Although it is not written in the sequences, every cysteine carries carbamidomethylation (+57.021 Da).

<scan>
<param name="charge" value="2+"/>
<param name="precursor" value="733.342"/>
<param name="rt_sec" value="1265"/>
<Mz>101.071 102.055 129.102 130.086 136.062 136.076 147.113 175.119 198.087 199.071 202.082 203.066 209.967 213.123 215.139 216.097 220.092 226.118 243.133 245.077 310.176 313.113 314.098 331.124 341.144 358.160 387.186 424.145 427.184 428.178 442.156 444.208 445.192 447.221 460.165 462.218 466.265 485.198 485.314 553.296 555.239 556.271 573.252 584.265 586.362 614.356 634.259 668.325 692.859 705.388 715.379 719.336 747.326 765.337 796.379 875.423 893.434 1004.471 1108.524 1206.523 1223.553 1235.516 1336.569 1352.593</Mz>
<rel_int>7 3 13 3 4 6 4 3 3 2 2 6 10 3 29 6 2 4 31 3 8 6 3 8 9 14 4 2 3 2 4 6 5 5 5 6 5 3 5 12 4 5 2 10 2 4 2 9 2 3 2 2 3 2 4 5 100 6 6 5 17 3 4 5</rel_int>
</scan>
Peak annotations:
m/z 101.071: immonium Q
m/z 102.055: immonium E
m/z 129.102: y1-H2O
m/z 130.086: y1-NH3
m/z 136.076: immonium Y
m/z 147.113: y1
m/z 198.087: internal SQ-H2O
m/z 203.066: internal DS
m/z 215.139: a2
m/z 216.097: internal SQ
m/z 226.118: internal QP
m/z 243.133: b2
m/z 245.077: internal ED
m/z 310.176: y2
m/z 313.113: internal DSQ-H2O
m/z 331.124: internal DSQ
m/z 341.144: internal PQD
m/z 358.160: b3
m/z 427.184: b4-H2O
m/z 428.178: internal DSQP
m/z 445.192: b4
m/z 447.221: y8++
m/z 460.165: internal EDSQ
m/z 466.265: y4
m/z 485.198: internal PQDSG
m/z 553.296: y5
m/z 555.239: b5-H2O
m/z 573.252: b5
m/z 584.265: internal PQDSGV
m/z 668.325: y6
m/z 796.379: y7
m/z 875.423: y8-H2O
m/z 893.434: y8
m/z 1004.471: y9-NH3
m/z 1108.524: y10
m/z 1206.523: y11-NH3
m/z 1223.553: y11
m/z 1352.593: y12
Proposed peptide: IEDSQPQDSGVYK (secure)
Modified residues: none | Formula: C62H96N16O25 | Intensity explained: 80% | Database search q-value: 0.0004 | Source protein: Titin-like isoform X3 (LOC116288075, A0A6P8HDK5) | Position in protein: 5389-5401 | Residues whose order the peaks leave open: G10-V11

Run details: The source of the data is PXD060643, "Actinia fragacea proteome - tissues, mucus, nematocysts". The sample under study is from Actinia fragacea. Cleaved with trypsin. Acquisition was done on Q Exactive HF.